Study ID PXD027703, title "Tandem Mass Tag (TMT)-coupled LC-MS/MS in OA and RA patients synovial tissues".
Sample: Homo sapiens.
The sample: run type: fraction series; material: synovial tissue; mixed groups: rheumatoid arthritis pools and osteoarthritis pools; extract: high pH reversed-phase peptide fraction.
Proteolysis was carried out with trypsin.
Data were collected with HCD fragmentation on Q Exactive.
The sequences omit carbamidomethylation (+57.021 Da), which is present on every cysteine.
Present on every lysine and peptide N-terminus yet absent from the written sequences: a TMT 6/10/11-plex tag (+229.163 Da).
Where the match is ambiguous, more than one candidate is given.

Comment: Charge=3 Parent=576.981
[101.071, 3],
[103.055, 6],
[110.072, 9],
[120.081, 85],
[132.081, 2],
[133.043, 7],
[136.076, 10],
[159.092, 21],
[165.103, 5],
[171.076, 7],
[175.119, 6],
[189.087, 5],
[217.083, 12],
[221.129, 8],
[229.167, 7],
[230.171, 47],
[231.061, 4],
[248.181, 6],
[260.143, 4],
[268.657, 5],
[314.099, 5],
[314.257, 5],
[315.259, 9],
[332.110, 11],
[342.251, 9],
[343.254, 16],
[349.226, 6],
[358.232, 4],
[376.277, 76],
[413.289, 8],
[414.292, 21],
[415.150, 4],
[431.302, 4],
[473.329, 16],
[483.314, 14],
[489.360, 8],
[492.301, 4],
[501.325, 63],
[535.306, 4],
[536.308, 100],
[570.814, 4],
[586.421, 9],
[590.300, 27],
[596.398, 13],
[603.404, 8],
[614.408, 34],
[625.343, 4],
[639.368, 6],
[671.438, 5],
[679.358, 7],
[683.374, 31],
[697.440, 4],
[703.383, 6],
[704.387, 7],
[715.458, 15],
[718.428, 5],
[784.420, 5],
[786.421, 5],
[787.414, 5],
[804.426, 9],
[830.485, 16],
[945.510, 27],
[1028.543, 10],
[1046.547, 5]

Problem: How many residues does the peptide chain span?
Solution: Residues: 11.

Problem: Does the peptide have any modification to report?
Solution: No, none.

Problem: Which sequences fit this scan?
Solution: IASITDDTFCK
ID confidence: 0.99
Close rivals: nothing close

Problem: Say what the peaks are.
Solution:
120.081 imm. F
133.043 imm. C(cam)
189.087 internal TD-CO
217.083 internal TD
230.171 intact tag
231.061 internal DD
260.143 y2-NH3(2+)
268.657 y2(2+)
314.099 internal TDD-H2O
315.259 a1
332.110 internal TDD
343.254 b1
376.277 y1
414.292 b2
473.329 a3
483.314 b3-H2O
501.325 b3
536.308 y2
596.398 b4-H2O
614.408 b4
683.374 y3
697.440 b5-H2O
715.458 b5
784.420 y4
830.485 b6
945.510 b7
1028.543 b8-H2O

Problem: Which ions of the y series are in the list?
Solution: y1, y2, y3 and y4.

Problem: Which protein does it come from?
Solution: Mimecan (OGN, P20774), residues 246 to 256.

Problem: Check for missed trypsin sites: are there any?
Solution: Zero missed sites.

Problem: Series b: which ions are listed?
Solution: b1, b2, b3, b4, b5, b6 and b7.